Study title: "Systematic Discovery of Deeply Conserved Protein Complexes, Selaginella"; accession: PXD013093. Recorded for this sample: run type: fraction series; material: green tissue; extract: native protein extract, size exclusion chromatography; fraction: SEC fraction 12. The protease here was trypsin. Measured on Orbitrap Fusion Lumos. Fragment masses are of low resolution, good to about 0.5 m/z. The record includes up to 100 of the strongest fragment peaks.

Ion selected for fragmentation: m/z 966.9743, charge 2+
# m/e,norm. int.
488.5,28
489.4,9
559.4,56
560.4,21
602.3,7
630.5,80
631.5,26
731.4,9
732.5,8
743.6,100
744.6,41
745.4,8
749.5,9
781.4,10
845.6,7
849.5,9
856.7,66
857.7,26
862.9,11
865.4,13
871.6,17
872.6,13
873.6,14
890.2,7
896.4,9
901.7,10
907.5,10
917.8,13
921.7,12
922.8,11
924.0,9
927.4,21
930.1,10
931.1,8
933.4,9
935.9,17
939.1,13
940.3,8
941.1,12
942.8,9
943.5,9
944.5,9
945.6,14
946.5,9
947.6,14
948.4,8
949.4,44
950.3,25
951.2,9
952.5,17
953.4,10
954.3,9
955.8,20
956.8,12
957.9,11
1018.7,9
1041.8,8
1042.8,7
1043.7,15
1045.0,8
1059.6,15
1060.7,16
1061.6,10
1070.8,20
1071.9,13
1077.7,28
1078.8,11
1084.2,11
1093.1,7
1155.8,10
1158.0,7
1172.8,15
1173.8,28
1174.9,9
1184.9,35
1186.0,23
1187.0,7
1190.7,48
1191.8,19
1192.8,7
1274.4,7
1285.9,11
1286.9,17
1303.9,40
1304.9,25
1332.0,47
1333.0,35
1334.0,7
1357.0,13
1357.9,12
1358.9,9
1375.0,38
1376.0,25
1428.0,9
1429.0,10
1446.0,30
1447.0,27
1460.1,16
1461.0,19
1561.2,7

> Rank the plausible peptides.
ADDATQFNDVILAANQAR, probability 99%

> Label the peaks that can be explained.
  488.5 y4
  489.4 y4 M+1
  559.4 y5
  560.4 y5 M+1
  602.3 b6
  630.5 y6
  631.5 y6 M+1
  731.4 b7-H2O
  743.6 y7
  744.6 y7 M+1
  749.5 b7
  845.6 b8-H2O
  856.7 y8
  857.7 y8 M+1
  955.8 y9
  956.8 y9 M+1
  1059.6 b10-H2O
  1060.7 b10-NH3
  1061.6 b10-NH3 M+1
  1070.8 y10
  1071.9 y10 M+1
  1077.7 b10
  1078.8 b10 M+1
  1172.8 b11-H2O
  1184.9 y11
  1186.0 y11 M+1
  1190.7 b11
  1191.8 b11 M+1
  1285.9 b12-H2O
  1286.9 b12-NH3
  1303.9 b12
  1304.9 b12 M+1
  1332.0 y12
  1333.0 y12 M+1
  1357.0 b13-H2O
  1357.9 b13-H2O M+1
  1375.0 b13
  1376.0 b13 M+1
  1428.0 b14-H2O
  1446.0 b14
  1447.0 b14 M+1
  1460.1 y13
  1561.2 y14